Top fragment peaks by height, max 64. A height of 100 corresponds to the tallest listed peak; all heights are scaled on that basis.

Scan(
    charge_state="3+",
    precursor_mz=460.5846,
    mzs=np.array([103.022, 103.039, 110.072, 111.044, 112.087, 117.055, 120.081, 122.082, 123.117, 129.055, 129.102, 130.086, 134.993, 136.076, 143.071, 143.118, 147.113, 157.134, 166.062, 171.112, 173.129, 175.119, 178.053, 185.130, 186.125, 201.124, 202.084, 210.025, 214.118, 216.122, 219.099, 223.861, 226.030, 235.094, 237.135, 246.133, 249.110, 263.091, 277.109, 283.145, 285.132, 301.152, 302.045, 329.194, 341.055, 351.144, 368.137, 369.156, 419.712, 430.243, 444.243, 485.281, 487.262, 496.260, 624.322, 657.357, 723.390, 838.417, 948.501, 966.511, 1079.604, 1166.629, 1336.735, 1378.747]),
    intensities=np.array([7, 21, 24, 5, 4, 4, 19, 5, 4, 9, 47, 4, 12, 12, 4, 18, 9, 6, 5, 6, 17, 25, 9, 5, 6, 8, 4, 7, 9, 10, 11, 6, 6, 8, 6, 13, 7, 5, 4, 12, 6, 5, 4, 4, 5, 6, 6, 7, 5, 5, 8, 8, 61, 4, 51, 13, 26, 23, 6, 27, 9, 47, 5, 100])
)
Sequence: [+43.0058]-GISLKDVHGTGPR
Match confidence: 0.85
Mods: carbamylation on the N-terminus; Molecular formula: C58H98N20O19; Calculated mass: 1378.7317 Da; Protein match: Dihydrolipoyllysine-residue acetyltransferase component of pyruvate dehydrogenase complex, mitochondrial (LAT1, P12695); Location: 188-200; Stretches of unproven order: G1-I2, G11-P12
Peak identities: 110.072 = immonium H; 112.087 = immonium R-NH3; 173.129 = int(IS-CO); 175.119 = y1; 186.125 = a2; 201.124 = int(IS); 214.118 = b2; 237.135 = int(VH); 301.152 = b3; 329.194 = y3; 419.712 = y8^2; 430.243 = y4; 444.243 = int(SLKD); 487.262 = y5; 624.322 = y6; 657.357 = b6; 723.390 = y7; 838.417 = y8; 948.501 = y9-H2O; 966.511 = y9; 1079.604 = y10; 1166.629 = y11

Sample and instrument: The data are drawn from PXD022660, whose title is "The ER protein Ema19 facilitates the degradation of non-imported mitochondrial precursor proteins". The study's record names Chlamydomonas reinhardtii and Saccharomyces cerevisiae. Recorded for this sample: material: cell lysate; medium: full medium with 2% glucose; extract: GFP-Trap co-immunoprecipitation, on-bead tryptic digest. Proteolysis: trypsin. Spectrometer: Q Exactive HF. Fragment m/z values are singly charged equivalents where a charge could be assigned, and as recorded otherwise.